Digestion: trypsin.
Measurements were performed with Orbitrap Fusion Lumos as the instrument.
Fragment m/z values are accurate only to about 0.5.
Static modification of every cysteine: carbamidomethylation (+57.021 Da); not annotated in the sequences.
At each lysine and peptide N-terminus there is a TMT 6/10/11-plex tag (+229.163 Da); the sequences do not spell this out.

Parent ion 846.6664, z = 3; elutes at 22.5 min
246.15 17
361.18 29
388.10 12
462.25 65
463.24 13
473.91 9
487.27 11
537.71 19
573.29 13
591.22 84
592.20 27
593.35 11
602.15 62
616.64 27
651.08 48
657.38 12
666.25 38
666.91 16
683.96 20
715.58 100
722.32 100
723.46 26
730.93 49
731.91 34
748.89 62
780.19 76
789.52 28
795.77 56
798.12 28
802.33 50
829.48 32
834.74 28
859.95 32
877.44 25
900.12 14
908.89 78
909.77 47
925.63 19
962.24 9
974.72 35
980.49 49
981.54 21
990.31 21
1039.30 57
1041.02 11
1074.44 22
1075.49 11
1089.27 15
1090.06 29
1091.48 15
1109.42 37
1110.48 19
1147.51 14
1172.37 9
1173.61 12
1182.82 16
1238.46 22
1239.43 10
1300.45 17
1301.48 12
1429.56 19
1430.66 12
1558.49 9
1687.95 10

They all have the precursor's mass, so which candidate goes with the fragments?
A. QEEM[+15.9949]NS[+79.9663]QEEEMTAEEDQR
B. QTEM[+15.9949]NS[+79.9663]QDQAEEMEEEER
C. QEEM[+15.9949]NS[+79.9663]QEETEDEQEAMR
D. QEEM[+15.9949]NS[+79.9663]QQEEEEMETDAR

Option D, QEEM[+15.9949]NS[+79.9663]QQEEEEMETDAR. Per candidate, the matched b and y ions number 8 for A, 0 for B, 8 for C and 18 for D.

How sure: very strong, 99%
Fragment ions: 246.15 = y2+ +AR, 361.18 = y3+ +D, 462.25 = y4+ +T, 591.22 = y5+ +E, 722.32 = y6+ +M, 980.49 = y8+ +EE, 1109.42 = y9+ +E, 1238.46 = y10+ +E, 683.96 = y11++ +Q, 962.24 = y15++, 487.27 = b2+ +QE, 877.44 = b5+ +EM[+15.9949]N, 1172.37 = b7+ +S[+79.9663]Q, 1300.45 = b8+ +Q, 1429.56 = b9+ +E, 715.58 = b9++, 1558.49 = b10+ +E, 780.19 = b10++, 908.89 = b12++ +EE, 974.72 = b13++ +M, 1039.30 = b14++ +E, 1089.27 = b15++ +T, 1182.82 = b17++ +DA, 573.29 = y5-H2O+, 1074.44 = b7-H3PO4+, 666.25 = b9-H3PO4++, 730.93 = b10-H3PO4++, 859.95 = b12-H3PO4++, 900.12 = b12-H2O++, 925.63 = b13-H3PO4++, 1173.61 = b17-H2O++, 463.24 = y4+ isotope, 592.20 = y5+ isotope, 723.46 = y6+ isotope, 981.54 = y8+ isotope, 1075.49 = b7-H3PO4+ isotope, 1110.48 = y9+ isotope, 1239.43 = y10+ isotope, 1301.48 = b8+ isotope, 1430.66 = b9+ isotope